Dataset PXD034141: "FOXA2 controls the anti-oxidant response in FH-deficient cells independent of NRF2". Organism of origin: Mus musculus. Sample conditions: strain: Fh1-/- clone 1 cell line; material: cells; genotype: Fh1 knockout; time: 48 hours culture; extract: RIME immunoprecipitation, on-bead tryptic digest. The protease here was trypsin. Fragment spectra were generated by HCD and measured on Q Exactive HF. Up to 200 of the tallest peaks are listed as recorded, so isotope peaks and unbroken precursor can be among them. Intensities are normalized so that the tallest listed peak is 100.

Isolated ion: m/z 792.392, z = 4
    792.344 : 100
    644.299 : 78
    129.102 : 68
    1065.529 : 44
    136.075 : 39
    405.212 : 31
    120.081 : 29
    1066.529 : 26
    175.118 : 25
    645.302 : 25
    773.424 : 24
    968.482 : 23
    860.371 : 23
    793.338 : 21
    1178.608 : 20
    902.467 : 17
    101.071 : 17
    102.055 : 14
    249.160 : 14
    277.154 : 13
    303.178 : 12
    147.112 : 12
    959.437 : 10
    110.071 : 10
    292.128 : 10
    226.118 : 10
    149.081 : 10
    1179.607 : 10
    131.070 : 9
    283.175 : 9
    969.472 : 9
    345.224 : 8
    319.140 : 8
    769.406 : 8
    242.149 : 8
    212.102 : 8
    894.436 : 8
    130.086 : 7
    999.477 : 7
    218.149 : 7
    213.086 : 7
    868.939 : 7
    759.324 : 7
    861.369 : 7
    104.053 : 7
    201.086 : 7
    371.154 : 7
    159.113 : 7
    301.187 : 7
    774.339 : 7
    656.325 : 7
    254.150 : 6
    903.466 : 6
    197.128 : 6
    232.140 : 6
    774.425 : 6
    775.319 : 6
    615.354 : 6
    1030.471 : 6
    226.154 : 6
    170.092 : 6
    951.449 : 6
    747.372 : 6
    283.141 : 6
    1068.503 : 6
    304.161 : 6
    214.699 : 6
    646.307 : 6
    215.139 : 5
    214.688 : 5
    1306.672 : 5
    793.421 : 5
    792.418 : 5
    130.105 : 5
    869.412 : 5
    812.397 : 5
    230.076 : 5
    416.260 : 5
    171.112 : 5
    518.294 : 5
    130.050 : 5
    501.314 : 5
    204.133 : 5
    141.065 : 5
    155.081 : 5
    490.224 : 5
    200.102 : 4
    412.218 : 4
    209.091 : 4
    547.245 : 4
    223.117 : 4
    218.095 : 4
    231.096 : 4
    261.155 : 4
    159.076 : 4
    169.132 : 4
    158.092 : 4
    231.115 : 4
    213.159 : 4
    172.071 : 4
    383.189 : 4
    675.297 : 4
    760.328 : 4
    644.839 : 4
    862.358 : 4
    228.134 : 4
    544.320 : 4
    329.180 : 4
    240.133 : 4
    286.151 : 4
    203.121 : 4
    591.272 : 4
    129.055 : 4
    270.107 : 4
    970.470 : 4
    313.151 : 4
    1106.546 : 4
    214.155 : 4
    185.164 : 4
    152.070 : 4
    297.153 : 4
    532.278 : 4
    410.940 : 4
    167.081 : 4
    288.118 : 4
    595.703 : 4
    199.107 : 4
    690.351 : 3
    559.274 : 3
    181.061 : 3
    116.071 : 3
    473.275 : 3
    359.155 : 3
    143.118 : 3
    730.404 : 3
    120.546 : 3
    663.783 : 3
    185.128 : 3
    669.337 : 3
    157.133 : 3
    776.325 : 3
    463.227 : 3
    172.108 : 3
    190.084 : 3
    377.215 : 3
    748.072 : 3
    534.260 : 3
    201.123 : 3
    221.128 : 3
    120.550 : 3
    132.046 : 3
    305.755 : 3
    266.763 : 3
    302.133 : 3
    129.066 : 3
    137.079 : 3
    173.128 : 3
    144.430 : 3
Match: KSPQGQNEVPKETEAILGTEAVTDPGGEER
Confidence: strong
Formula: C132H216N38O52
Bonds covered: 15 of 29
Source protein: pre-rRNA 2'-O-ribose RNA methyltransferase FTSJ3 (Ftsj3, Q9DBE9)
Location: 575-604
Measured neutral mass: 3165.539 Da
Stretches of unproven order: K1-Q4, G5-E8, K11-A15, L17-E20, G27-E28
Fragment matches: [(175.118, "y1 +R"), (304.161, "y2 +E"), (490.224, "y4 +GE"), (547.245, "y5 +G"), (644.299, "y6 +P"), (759.324, "y7 +D"), (860.371, "y8 +T"), (959.437, "y9 +V"), (1030.471, "y10 +A"), (221.128, "b4++"), (869.412, "b8"), (968.482, "b9 +V"), (1065.529, "b10 +P"), (812.397, "b15++"), (868.939, "b16++ +I"), (158.092, "y1-NH3"), (286.151, "y2-H2O"), (199.107, "b2-NH3"), (951.449, "b9-NH3"), (212.102, "internal PGG"), (270.107, "internal DPG"), (283.141, "internal PQG"), (288.118, "internal GTE"), (302.133, "internal TEA"), (313.151, "internal SPQ"), (359.155, "internal GTEA"), (371.154, "internal TDPG"), (656.325, "internal PKETEA"), (101.071, "Q immonium"), (102.055, "E immonium"), (645.302, "y6 isotope"), (646.307, "y6 2nd isotope"), (760.328, "y7 isotope"), (861.369, "y8 isotope"), (1066.529, "b10 isotope")]